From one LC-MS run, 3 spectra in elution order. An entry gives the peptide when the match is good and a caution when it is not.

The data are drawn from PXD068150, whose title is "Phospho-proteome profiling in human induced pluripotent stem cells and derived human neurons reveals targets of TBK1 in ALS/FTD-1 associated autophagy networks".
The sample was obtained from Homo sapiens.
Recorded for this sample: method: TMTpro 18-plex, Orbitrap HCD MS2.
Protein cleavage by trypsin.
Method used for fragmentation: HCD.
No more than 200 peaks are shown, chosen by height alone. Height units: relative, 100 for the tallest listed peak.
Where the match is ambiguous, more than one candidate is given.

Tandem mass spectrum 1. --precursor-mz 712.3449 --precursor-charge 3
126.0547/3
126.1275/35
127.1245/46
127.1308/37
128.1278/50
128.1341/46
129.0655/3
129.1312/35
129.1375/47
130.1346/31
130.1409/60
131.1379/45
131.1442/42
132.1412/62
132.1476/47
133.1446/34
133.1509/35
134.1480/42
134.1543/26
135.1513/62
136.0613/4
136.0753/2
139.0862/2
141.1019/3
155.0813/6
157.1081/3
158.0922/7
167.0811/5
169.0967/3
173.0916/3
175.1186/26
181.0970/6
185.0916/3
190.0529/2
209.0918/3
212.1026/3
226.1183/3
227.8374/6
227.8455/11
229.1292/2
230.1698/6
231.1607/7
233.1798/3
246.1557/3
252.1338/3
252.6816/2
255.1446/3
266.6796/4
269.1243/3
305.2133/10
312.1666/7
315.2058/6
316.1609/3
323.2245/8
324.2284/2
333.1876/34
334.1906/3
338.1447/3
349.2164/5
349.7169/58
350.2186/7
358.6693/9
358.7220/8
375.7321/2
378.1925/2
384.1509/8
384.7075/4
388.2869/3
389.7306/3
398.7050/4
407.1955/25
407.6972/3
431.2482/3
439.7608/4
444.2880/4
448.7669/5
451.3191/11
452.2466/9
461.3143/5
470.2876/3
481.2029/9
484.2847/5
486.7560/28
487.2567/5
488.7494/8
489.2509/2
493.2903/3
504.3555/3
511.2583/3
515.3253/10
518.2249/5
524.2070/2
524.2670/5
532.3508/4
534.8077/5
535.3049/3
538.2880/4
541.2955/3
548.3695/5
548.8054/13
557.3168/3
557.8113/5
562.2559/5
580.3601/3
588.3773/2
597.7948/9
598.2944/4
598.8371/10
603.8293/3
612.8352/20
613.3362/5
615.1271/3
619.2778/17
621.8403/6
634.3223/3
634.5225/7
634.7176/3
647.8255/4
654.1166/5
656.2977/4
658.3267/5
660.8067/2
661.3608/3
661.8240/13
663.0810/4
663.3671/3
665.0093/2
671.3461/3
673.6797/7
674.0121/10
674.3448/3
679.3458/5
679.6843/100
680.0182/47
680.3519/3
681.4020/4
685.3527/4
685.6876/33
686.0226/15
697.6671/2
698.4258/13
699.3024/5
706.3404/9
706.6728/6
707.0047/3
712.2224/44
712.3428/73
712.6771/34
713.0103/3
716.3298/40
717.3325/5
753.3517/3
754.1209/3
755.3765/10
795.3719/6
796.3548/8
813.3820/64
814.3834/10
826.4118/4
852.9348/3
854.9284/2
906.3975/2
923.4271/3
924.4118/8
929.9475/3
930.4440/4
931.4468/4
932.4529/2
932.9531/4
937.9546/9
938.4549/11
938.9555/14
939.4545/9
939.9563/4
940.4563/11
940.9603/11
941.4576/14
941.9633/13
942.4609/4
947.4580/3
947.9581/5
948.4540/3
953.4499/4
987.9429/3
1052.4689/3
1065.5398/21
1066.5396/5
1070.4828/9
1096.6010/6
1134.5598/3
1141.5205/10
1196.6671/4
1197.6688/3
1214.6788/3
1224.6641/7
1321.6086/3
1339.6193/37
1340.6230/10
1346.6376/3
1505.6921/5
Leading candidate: [+304.2071]-RAPS[+79.9663]PTAEQPPGGGDSAR - near certain, 99%
Modifications: a TMTpro tag on the N-terminus and phosphorylation on S4 | Peptide ends: one end was not made by the enzyme
Identified fragments:
mz,ion
126.1275,reporter
127.1245,reporter
127.1308,reporter
128.1278,reporter
128.1341,reporter
129.1312,reporter
129.1375,reporter
130.1346,reporter
130.1409,reporter
131.1379,reporter
131.1442,reporter
132.1412,reporter
132.1476,reporter
133.1446,reporter
133.1509,reporter
134.1480,reporter
134.1543,reporter
135.1513,reporter
141.1019,int. AP-CO
155.0813,int. PG
157.1081,y(1)-H2O
158.0922,y(1)-NH3
169.0967,int. AP
173.0916,int. TA
175.1186,y(1)
212.1026,int. PGG
226.1183,int. QP
229.1292,y(2)-NH3
231.1607,b(1) 2+
246.1557,y(2)
252.1338,int. PPG
266.6796,b(2) 2+
269.1243,int. PGGG
305.2133,tag ion
315.2058,b(3) 2+
316.1609,y(3)-NH3
333.1876,y(3)
334.1906,y(3) isotope
349.7169,b(4)-H3PO4 2+
350.2186,b(4)-H3PO4 2+ isotope
358.6693,y(8) 2+
384.1509,int. PGGGD
398.7050,b(4) 2+
407.1955,y(9) 2+
407.6972,y(9) 2+ isotope
448.7669,b(6)-H3PO4 2+
461.3143,b(1)
481.2029,int. PPGGGD
484.2847,b(7)-H3PO4 2+
488.7494,b(6)-H2O 2+
489.2509,b(6)-H2O 2+ isotope
504.3555,a(2)
515.3253,b(2)-NH3
524.2670,b(7)-H2O 2+
532.3508,b(2)
548.8054,b(8)-H3PO4 2+
562.2559,y(6)
597.7948,b(8) 2+
598.2944,b(8) 2+ isotope
612.8352,b(9)-H3PO4 2+
613.3362,b(9)-H3PO4 2+ isotope
619.2778,y(7)
661.3608,b(10)-H3PO4 2+
661.8240,b(9) 2+
679.6843,p-H3PO4 3+
680.0182,p-H3PO4 3+ isotope
680.3519,p-H3PO4 3+ 2nd isotope
698.4258,b(4)-H3PO4
699.3024,y(8)-NH3
706.3404,p-H2O 3+
706.6728,p-H2O 3+ isotope
707.0047,p-H2O 3+ 2nd isotope
712.3428,p 3+
712.6771,p 3+ isotope
713.0103,p 3+ 2nd isotope
716.3298,y(8)
717.3325,y(8) isotope
753.3517,y(16)-H3PO4 2+
795.3719,y(9)-H2O
796.3548,y(9)-NH3
813.3820,y(9)
814.3834,y(9) isotope
852.9348,b(15)-H3PO4 2+
923.4271,y(10)-H2O
924.4118,y(10)-NH3
1052.4689,y(11)-H2O
1065.5398,b(7)
1066.5396,b(7) isotope
1070.4828,y(11)
1096.6010,b(8)-H3PO4
1141.5205,y(12)
1224.6641,b(9)-H3PO4
1321.6086,y(14)-H2O
1339.6193,y(14)
1340.6230,y(14) isotope
1505.6921,y(16)-H3PO4

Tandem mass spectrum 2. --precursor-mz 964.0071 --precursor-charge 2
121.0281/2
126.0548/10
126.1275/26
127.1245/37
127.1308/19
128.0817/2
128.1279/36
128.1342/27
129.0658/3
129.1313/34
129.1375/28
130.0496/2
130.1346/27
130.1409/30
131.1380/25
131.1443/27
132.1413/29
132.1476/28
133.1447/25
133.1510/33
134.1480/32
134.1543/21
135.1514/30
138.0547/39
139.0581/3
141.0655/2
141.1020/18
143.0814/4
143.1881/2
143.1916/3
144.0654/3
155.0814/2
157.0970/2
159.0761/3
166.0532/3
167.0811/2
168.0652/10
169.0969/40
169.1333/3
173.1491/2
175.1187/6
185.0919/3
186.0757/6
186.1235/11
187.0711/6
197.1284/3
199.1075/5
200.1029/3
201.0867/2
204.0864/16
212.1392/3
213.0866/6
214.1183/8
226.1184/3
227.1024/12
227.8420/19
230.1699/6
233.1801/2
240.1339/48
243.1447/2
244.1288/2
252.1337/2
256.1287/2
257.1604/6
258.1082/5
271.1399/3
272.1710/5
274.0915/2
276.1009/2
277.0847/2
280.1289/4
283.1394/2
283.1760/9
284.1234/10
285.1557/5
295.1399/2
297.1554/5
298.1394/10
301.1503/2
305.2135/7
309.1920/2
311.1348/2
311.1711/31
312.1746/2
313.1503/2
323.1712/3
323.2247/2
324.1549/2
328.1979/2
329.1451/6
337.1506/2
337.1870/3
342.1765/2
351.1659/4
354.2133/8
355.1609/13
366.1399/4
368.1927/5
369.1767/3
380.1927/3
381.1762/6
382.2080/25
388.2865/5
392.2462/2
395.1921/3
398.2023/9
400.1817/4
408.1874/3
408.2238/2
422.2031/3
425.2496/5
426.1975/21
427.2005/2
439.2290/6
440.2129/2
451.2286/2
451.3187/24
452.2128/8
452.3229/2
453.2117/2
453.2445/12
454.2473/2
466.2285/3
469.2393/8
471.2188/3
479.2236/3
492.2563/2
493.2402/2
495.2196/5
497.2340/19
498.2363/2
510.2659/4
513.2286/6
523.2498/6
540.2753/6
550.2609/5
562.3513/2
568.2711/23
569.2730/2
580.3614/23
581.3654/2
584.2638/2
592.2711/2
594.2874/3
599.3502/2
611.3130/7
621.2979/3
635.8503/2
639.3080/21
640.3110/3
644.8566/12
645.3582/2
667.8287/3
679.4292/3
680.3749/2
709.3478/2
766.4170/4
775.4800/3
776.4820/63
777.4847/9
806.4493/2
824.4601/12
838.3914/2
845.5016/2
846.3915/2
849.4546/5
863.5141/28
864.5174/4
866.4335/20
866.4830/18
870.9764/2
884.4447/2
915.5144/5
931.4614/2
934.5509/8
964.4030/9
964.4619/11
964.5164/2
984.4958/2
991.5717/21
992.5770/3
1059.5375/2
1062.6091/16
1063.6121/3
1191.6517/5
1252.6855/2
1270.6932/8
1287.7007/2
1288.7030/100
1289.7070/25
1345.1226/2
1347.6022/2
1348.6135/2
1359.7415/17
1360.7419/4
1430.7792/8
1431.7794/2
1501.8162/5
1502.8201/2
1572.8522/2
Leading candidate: GEPAAAAAPEAGASPVEK[+304.2071] - near certain, 99%
Modifications: a TMTpro tag on K18
Identified fragments:
mz,ion
126.1275,reporter
127.1245,reporter
127.1308,reporter
128.1279,reporter
128.1342,reporter
129.0658,int. AG
129.1313,reporter
129.1375,reporter
130.1346,reporter
130.1409,reporter
131.1380,reporter
131.1443,reporter
132.1413,reporter
132.1476,reporter
133.1447,reporter
133.1510,reporter
134.1480,reporter
134.1543,reporter
135.1514,reporter
141.1020,int. PA-CO
143.0814,int. AA
157.0970,int. SP-CO
159.0761,a(2)
167.0811,int. SP-H2O
169.0969,int. PA
169.1333,int. PV-CO
185.0919,int. SP
187.0711,b(2)
197.1284,int. PV
199.1075,int. EP-CO
200.1029,int. AGA
201.0867,int. EA
214.1183,int. AAA
227.1024,int. EP
240.1339,int. PAA
256.1287,a(3)
258.1082,int. EAG
280.1289,int. EPA-H2O
284.1234,b(3)
285.1557,int. AAAA
298.1394,int. EPA
305.2135,tag ion
311.1711,int. PAAA
312.1746,int. PAAA isotope
313.1503,int. GASP
329.1451,int. EAGA
337.1506,b(4)-H2O
355.1609,b(4)
369.1767,int. EPAA
382.2080,int. PAAAA
398.2023,a(5)
408.1874,b(5)-H2O
426.1975,b(5)
427.2005,b(5) isotope
451.3187,y(1)
452.3229,y(1) isotope
453.2445,int. PAAAAA
454.2473,int. PAAAAA isotope
469.2393,a(6)
479.2236,b(6)-H2O
497.2340,b(6)
498.2363,b(6) isotope
513.2286,int. PEAGAS
540.2753,a(7)
550.2609,b(7)-H2O
562.3513,y(2)-H2O
568.2711,b(7)
569.2730,b(7) isotope
580.3614,y(2)
581.3654,y(2) isotope
611.3130,a(8)
621.2979,b(8)-H2O
635.8503,y(10)-H2O 2+
639.3080,b(8)
640.3110,b(8) isotope
644.8566,y(10) 2+
645.3582,y(10) 2+ isotope
679.4292,y(3)
680.3749,y(11) 2+
776.4820,y(4)
777.4847,y(4) isotope
845.5016,y(5)-H2O
863.5141,y(5)
864.5174,y(5) isotope
870.9764,y(16) 2+
934.5509,y(6)
991.5717,y(7)
992.5770,y(7) isotope
1062.6091,y(8)
1063.6121,y(8) isotope
1191.6517,y(9)
1270.6932,y(10)-H2O
1288.7030,y(10)
1289.7070,y(10) isotope
1359.7415,y(11)
1360.7419,y(11) isotope
1430.7792,y(12)
1431.7794,y(12) isotope
1501.8162,y(13)
1502.8201,y(13) isotope
1572.8522,y(14)

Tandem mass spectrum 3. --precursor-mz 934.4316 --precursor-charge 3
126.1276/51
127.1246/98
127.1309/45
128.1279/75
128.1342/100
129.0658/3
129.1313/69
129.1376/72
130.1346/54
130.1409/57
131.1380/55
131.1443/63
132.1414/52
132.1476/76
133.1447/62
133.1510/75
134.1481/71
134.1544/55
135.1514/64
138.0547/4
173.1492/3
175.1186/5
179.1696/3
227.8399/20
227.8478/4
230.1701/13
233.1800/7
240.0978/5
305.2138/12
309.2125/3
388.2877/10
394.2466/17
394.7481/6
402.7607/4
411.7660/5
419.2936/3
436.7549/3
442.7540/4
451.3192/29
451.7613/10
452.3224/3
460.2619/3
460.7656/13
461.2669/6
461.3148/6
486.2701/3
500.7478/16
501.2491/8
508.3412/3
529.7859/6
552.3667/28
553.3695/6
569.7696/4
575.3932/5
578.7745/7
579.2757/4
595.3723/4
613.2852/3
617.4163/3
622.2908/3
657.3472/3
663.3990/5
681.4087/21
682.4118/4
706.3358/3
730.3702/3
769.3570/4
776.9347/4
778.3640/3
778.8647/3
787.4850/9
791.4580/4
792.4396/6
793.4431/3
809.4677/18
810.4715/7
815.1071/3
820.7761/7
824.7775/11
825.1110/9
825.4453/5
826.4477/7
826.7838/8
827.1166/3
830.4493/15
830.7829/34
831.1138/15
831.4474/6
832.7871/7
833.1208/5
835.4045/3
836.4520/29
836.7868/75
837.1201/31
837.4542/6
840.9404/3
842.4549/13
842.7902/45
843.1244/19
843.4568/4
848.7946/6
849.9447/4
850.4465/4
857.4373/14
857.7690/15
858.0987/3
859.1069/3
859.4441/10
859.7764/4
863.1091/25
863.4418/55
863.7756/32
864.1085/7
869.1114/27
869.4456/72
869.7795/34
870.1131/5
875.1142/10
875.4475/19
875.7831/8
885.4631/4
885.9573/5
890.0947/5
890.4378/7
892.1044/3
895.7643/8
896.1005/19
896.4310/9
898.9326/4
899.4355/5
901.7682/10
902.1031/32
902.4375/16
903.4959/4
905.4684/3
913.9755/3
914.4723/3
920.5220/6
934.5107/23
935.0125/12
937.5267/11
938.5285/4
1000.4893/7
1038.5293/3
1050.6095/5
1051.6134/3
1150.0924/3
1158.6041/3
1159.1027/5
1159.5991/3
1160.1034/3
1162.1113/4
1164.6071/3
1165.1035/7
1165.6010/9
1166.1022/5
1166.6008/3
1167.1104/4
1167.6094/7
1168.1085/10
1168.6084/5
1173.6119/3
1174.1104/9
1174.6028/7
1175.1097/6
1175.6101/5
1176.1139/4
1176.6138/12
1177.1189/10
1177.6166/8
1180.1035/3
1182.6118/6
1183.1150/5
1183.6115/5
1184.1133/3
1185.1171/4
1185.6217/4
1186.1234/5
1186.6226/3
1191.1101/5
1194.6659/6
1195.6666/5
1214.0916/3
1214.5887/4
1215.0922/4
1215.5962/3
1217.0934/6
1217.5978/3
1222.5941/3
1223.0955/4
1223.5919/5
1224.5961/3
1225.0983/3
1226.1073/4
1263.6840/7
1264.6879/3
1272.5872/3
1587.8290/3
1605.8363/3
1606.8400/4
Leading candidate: [+304.2071]-RRST[+79.9663]DSS[+79.9663]SVS[+79.9663]GSLQQETK[+304.2071] - long shot, 25% or [+304.2071]-RRS[+79.9663]TDSS[+79.9663]SVS[+79.9663]GSLQQETK[+304.2071] - long shot, 20% or [+304.2071]-RRST[+79.9663]DS[+79.9663]SSVS[+79.9663]GSLQQETK[+304.2071] - long shot, 15% or [+304.2071]-RRS[+79.9663]TDS[+79.9663]SSVS[+79.9663]GSLQQETK[+304.2071] - long shot, 15%
Positional isomers that this scan does not fully resolve.
Identified fragments for the leading candidate:
mz,ion
126.1276,reporter
127.1246,reporter
127.1309,reporter
128.1279,reporter
128.1342,reporter
129.1313,reporter
129.1376,reporter
130.1346,reporter
130.1409,reporter
131.1380,reporter
131.1443,reporter
132.1414,reporter
132.1476,reporter
133.1447,reporter
133.1510,reporter
134.1481,reporter
134.1544,reporter
135.1514,reporter
305.2138,tag ion
309.2125,b(2) 2+
394.2466,b(4)-H3PO4 2+
394.7481,b(4)-H3PO4 2+ isotope
451.3192,y(1)
451.7613,b(5)-H3PO4 2+
452.3224,y(1) isotope
460.2619,y(5)-H2O 2+
461.3148,b(1)
500.7478,b(5) 2+
501.2491,b(5) 2+ isotope
552.3667,y(2)
553.3695,y(2) isotope
578.7745,b(7)-H3PO4 2+
579.2757,b(7)-H3PO4 2+ isotope
617.4163,b(2)
622.2908,b(8)-H3PO4 2+
663.3990,y(3)-H2O
681.4087,y(3)
682.4118,y(3) isotope
787.4850,b(4)-H3PO4
791.4580,y(4)-H2O
792.4396,y(4)-NH3
793.4431,y(4)-NH3 isotope
809.4677,y(4)
810.4715,y(4) isotope
885.4631,b(4)
901.7682,p-H3PO4 3+
937.5267,y(5)
938.5285,y(5) isotope
1000.4893,b(5)
1050.6095,y(6)
1051.6134,y(6) isotope
1194.6659,y(8)
1195.6666,y(8) isotope
1263.6840,y(9)-H3PO4
1264.6879,y(9)-H3PO4 isotope